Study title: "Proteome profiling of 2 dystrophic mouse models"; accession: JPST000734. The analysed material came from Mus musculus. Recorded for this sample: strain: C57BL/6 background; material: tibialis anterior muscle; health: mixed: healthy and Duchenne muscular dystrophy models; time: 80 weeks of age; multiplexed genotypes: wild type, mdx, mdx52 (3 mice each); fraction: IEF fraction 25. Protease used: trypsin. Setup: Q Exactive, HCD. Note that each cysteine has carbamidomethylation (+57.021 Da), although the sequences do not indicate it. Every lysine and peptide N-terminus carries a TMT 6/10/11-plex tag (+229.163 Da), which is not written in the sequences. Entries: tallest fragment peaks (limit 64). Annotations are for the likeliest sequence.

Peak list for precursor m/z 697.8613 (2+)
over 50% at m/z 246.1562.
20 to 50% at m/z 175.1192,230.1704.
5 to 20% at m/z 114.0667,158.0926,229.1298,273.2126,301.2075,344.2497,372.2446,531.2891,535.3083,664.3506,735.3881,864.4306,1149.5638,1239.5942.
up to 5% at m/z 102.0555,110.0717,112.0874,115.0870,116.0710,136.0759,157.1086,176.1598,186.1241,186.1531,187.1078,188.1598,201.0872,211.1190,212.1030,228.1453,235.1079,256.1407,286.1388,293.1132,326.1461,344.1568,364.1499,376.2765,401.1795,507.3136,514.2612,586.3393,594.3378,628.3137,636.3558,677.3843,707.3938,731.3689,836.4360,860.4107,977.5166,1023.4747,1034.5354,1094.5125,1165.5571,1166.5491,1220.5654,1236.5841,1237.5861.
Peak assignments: y1 +R = 175.1192, y2 +A = 246.1562, y5 +LGD = 531.2891, y7 +AE = 731.3689, y8 +E = 860.4107, y9 +Y = 1023.4747, y10 +A = 1094.5125, b1 +A = 301.2075, b2 +A = 372.2446, b3 +Y = 535.3083, b4 +E = 664.3506, b5 +A = 735.3881, b6 +E = 864.4306, b7 +L = 977.5166, b8 +G = 1034.5354, b9 +D = 1149.5638, y1-H2O = 157.1086, y1-NH3 = 158.0926, y2-H2O = 228.1453, y2-NH3 = 229.1298, y3-NH3 = 344.1568, y4-NH3 = 401.1795, y5-NH3 = 514.2612, a1 = 273.2126, a2 = 344.2497, a3 = 507.3136, a4 = 636.3558, a5 = 707.3938, a6 = 836.4360, int. EA = 201.0872, int. AY = 235.1079, int. LGD = 286.1388, int. YE = 293.1132, int. AYE = 364.1499, imm. E = 102.0555, imm. R-NH3 = 112.0874, imm. Y = 136.0759, tag ion = 230.1704
Hits:
1. AAYEAELGDAR (0.99)
Mods: only the fixed ones; Formula: C57[13C]4H96N15[15N]O21; Calculated monoisotopic mass: 1393.7040 Da; Mass error: +2.9 ppm; Bonds covered: 10 of 10; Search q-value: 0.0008; Taxon: Mus musculus